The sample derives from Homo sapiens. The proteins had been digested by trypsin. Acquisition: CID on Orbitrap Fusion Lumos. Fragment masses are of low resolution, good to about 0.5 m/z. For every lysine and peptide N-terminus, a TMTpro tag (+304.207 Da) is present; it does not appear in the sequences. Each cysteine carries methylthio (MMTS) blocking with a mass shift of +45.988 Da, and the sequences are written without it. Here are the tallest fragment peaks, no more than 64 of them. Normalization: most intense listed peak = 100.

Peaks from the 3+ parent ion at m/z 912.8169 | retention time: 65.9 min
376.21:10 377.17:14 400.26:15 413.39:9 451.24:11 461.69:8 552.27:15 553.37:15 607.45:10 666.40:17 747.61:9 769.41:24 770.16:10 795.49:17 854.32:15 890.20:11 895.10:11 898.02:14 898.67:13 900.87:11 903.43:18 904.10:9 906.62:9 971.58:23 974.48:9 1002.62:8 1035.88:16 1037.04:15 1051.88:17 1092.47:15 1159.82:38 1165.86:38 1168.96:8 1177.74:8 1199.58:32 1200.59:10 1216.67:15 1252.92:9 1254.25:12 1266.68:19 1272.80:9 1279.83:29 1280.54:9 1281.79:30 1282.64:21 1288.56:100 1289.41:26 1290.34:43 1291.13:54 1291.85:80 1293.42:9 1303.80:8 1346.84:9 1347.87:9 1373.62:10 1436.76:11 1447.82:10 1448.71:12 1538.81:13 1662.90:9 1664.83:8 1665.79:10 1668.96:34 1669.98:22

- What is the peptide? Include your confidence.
  TFLETSTDTAVTNEWEKR (confidence 99%)

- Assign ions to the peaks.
  607.45 is y2, 666.40 is b3, 769.41 is y10²⁺, 795.49 is b4, 971.58 is y14²⁺, 1092.47 is y16²⁺, 1165.86 is y17²⁺ or y6, 1199.58 is b8, 1200.59 is b8 isotope, 1266.68 is y7, 1272.80 is b17-H2O²⁺, 1281.79 is b17²⁺, 1436.76 is y9

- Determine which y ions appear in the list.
  y2, y7, y9, y10, y14 and y16.

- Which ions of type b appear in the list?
  b3, b4, b8 and b17.

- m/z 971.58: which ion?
  You are looking at y14²⁺ at m/z 971.58, which corresponds to the last 14 residues (TSTDTAVTNEWEKR), charge 2+.